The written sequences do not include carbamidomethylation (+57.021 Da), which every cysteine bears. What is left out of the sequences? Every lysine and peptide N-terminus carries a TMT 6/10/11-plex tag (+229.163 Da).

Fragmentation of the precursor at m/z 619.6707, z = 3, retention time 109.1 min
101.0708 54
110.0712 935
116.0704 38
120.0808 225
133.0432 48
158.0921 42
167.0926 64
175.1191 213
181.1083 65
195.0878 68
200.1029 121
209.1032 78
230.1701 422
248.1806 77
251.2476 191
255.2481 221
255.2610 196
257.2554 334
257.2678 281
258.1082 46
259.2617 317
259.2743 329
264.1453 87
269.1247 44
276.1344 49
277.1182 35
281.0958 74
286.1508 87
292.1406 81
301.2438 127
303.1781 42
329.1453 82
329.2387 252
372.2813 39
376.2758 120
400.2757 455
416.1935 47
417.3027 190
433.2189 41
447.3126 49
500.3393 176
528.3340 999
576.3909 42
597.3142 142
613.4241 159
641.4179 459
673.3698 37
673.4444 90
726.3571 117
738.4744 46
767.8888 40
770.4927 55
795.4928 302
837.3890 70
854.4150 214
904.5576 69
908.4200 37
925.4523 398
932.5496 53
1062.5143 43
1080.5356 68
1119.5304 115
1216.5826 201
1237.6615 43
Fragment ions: 175.1191 y1; 303.1781 y2; 597.3142 y4; 726.3571 y5; 854.4150 y6; 925.4523 y7; 1062.5143 y8; 1119.5304 y9; 1216.5826 y10; 329.2387 b1; 400.2757 b2; 528.3340 b3; 641.4179 b4; 738.4744 b5; 795.4928 b6; 932.5496 b7; 158.0921 y1-NH3; 286.1508 y2-NH3; 433.2189 y3-NH3; 837.3890 y6-NH3; 908.4200 y7-NH3; 301.2438 a1; 372.2813 a2; 500.3393 a3; 613.4241 a4; 904.5576 a7; 167.0926 int GH-CO; 181.1083 int HA-CO; 195.0878 int GH; 200.1029 int AQ; 209.1032 int HA; 258.1082 int QE; 276.1344 int FQ; 277.1182 int EF; 292.1406 int PGH; 329.1453 int AQE; 101.0708 imm. Q; 110.0712 imm. H; 120.0808 imm. F; 230.1701 intact tag
Ranked matches:
#1 VAQLPGHAQEFFQR (99%)
Mods: only the fixed ones; Calculated monoisotopic mass: 1855.9896 Da; Intensity explained: 71%; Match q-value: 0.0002; From protein: Solute carrier family 25 (Mitochondrial phosphate transporter), member 23/24/25/41 (MGAL_10B016271, A0A8B6GJA5); Protein positions: 145-158; Organism: Mytilus galloprovincialis; Stretches of unproven order: none

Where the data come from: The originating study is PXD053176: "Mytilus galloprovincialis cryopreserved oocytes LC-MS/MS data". The specimen is from Mytilus galloprovincialis. Recorded for this sample: material: oocytes; multiplexed conditions: seawater control, DMSO 1.5 M, ethylene glycol 1.5 M, each cryoprotectant with flash freezing or monitored slow freezing; fraction: 6. Proteins were cut into peptides with trypsin. Data acquired on LTQ Orbitrap Elite.